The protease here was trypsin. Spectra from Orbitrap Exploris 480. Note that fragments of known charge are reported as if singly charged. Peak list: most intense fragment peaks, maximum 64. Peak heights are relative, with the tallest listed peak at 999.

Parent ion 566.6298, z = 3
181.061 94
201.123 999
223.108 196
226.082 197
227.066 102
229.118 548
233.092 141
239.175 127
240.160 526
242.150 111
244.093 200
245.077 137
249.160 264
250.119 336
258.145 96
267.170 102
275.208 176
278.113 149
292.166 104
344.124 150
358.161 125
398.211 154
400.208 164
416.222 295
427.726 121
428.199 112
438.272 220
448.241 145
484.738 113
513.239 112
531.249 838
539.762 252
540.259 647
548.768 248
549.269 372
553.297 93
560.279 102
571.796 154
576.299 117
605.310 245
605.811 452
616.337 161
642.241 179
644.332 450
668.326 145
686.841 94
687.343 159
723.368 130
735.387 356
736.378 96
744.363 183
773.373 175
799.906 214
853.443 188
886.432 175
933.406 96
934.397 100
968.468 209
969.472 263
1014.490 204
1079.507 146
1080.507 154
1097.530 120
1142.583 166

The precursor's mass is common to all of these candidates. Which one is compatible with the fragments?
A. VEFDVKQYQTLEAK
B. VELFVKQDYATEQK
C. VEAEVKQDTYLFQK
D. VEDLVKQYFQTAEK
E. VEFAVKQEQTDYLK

Answer: D

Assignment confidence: almost certain
Fragment ions: a2 201.123, b2 229.118, y2-H2O 258.145, internal EDL 358.161, y4 448.241, y9 2+ 571.796, y5 576.299, y6 723.368, y12 2+ 735.387, y13 2+ 799.906, y7 886.432, y8 1014.490, y9 1142.583